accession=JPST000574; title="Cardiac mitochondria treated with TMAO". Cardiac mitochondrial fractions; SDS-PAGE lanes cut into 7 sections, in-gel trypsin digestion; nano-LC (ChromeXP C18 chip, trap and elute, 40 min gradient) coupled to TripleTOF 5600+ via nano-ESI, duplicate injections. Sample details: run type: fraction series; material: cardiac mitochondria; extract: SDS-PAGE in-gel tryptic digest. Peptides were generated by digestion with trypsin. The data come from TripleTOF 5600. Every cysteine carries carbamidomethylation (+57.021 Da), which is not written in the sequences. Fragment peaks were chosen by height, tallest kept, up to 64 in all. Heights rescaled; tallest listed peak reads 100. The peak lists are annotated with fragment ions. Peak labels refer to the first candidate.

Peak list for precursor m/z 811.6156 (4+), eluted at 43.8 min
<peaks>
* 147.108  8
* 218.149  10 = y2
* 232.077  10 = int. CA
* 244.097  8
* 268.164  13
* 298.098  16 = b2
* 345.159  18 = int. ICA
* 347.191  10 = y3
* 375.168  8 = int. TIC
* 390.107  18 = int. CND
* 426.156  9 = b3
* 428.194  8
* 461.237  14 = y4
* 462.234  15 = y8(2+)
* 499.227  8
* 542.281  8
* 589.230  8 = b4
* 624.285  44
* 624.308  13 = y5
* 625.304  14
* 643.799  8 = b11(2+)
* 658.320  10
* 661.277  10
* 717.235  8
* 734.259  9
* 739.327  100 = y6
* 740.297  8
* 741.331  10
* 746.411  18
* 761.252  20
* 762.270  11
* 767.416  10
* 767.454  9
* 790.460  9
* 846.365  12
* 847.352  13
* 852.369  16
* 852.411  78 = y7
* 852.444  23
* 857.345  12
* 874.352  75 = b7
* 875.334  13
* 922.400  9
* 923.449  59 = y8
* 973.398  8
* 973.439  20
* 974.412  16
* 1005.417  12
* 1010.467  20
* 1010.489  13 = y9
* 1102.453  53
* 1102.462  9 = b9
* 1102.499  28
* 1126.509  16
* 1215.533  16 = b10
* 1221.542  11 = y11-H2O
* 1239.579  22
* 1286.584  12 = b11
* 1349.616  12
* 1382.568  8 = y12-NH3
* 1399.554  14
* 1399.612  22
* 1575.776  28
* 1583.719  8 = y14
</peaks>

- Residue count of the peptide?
  28 residues in total.

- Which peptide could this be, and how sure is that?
  CHQYDGLVELATICALCNDSALDYNEAK
Estimated confidence: 0.99

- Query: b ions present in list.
  b2, b3, b4, b7, b9, b10 and b11.

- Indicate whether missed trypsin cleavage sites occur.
  None.